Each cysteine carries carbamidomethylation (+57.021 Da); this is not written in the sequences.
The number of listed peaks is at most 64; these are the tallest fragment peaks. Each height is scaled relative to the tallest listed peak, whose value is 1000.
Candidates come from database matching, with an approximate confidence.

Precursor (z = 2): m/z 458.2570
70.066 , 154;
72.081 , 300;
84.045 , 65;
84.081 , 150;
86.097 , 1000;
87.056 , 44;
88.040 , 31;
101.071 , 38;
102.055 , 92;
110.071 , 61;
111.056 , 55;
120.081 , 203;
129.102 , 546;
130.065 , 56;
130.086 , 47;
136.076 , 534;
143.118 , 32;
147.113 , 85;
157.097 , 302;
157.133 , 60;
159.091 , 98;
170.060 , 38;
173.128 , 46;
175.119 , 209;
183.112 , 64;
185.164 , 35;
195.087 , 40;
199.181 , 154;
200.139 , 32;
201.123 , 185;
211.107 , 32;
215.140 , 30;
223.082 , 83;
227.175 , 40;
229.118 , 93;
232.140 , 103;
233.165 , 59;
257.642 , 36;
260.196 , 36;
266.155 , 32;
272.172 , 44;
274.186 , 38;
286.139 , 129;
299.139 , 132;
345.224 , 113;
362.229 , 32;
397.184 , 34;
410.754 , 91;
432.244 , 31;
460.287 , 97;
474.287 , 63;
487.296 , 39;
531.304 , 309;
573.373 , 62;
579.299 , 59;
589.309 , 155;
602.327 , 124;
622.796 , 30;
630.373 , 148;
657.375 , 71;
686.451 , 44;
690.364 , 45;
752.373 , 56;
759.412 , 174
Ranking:
1) GVEVWLGR (near certain, 99%)
Modifications: none
Share of listed intensity explained: 53%
Backbone bonds with an ion: 6 of 7
Residues the ladder does not order: G1-V2
Labelled peaks: Imm-V = 72.08, Imm-E-18 = 84.05, Imm-L/I = 86.10, Imm-E = 102.06, a2 = 129.10, b2 = 157.10, Imm-W = 159.09, y1 = 175.12, internal VE-28 = 201.12, internal VE-18 = 211.11, internal VE = 229.12, y2 = 232.14, y4-17^2+ = 257.64, y4^2+ = 266.16, b3 = 286.14, y3 = 345.22, y4 = 531.30, y5 = 630.37, y6 = 759.41

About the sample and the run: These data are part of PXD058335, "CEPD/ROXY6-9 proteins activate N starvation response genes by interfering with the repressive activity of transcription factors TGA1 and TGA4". Sample source (organism): Arabidopsis thaliana. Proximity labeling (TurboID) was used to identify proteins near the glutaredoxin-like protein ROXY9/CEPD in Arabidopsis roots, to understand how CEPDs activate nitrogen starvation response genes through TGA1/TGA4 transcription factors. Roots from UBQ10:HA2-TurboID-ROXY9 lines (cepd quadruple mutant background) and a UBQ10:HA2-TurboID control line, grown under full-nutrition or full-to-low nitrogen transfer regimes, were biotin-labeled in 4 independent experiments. The sample: strain: Col-0; material: root; treatment: biotin 150 µM, 1 h; extract: streptavidin pull-down of biotinylated proteins. Protein digestion was performed with trypsin. Which instrument? Q Exactive HF. Multiply charged fragments may be listed at their singly charged m/z, since the data were charge-deconvoluted.